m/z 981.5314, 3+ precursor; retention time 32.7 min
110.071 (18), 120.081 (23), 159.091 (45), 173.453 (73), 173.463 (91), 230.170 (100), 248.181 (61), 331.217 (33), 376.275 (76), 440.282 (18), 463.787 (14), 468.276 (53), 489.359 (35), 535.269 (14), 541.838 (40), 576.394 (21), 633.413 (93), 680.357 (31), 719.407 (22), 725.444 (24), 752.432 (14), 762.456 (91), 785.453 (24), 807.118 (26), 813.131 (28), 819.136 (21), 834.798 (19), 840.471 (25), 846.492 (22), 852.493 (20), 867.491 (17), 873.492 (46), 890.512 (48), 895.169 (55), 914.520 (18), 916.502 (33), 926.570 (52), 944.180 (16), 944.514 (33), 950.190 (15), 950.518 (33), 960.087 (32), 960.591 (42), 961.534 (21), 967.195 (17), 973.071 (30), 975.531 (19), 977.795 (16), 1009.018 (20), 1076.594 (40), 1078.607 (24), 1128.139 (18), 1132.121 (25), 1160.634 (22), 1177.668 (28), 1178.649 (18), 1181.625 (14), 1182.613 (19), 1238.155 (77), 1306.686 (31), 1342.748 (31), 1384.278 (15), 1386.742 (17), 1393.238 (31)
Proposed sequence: [TMT6plex]-THPDQFNLWYTLDRPPIGWK[TMT6plex], 0.90
Calculated mass: 2941.5645 Da
Error: +2.7 ppm
Matched intensity: 33%
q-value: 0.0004
Species: Homo sapiens
Fragment matches: 110.071 is immonium H, 120.081 is immonium F, 159.091 is immonium W, 230.170 is intact tag, 331.217 is b1, 376.275 is y1, 440.282 is a2, 463.787 is y6(2+), 468.276 is b2, 535.269 is b7(2+), 541.838 is y7(2+), 680.357 is b4, 926.570 is y6, 975.531 is prec-H2O(3+), 1009.018 is b14(2+), 1132.121 is y16(2+), 1182.613 is b8, 1238.155 is y18(2+), 1306.686 is y19(2+)

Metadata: The sample was sourced from Homo sapiens. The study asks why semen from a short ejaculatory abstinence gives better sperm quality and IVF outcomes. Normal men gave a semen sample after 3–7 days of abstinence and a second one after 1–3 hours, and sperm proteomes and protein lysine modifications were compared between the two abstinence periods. Experimental condition: material: sperm from semen; clinical group: normal. Proteins were digested with trypsin. The spectra come from Orbitrap Fusion, and fragmentation was by HCD.